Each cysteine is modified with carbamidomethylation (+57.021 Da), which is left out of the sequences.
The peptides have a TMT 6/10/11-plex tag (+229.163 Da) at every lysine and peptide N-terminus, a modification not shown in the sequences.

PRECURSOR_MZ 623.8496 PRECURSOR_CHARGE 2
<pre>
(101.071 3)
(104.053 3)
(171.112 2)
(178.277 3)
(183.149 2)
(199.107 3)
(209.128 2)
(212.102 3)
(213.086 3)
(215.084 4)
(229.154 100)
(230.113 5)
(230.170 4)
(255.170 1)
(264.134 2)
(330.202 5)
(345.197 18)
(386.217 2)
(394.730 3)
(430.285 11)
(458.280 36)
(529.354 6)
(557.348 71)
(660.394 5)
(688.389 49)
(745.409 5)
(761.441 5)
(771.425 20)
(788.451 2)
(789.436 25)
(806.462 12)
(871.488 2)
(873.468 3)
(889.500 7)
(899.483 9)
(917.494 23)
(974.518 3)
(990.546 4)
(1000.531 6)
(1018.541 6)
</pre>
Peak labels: 229.15 is y2 | 557.35 is b3 | 688.39 is b4 | 458.28 is b2 | 789.44 is b5 | 917.49 is b6 | 771.43 is b5-H2O | 345.20 is b1 | 430.29 is a2 | 899.48 is b6-H2O | 889.50 is a6 | 529.35 is a3 | 1018.54 is b7 | 1000.53 is b7-H2O | 660.39 is a4 | 330.20 is y3 | 230.11 is int TQ | 761.44 is a5 | 990.55 is a7 | 230.17 is whole tag | 212.10 is int TQ-H2O | 199.11 is int TP | 104.05 is Imm-M | 101.07 is Imm-Q | 171.11 is int TP-CO
Peptide: DIVMTQTPL (almost certain, 99%)
Modifications: only the fixed ones | Elemental formula: C52[13C]4H96N11[15N]O17S | Intensity explained: 90% | Bond coverage: 7 of 8 | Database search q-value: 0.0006 | Order not fixed by the main ion series: P8-L9

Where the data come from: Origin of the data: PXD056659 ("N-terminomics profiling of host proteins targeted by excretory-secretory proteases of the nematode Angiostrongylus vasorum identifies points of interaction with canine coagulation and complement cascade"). Species listed for the study: Canis lupus familiaris and Angiostrongylus vasorum. Conditions of this sample: material: serum; health: healthy; tmt channels: Angiostrongylus vasorum ESP-treated and PBS control, 5 dogs each; extract: post-polymer N-terminal peptides (TAILS). Enzyme used for proteolysis: trypsin. Instrument: Orbitrap Fusion Lumos, HCD.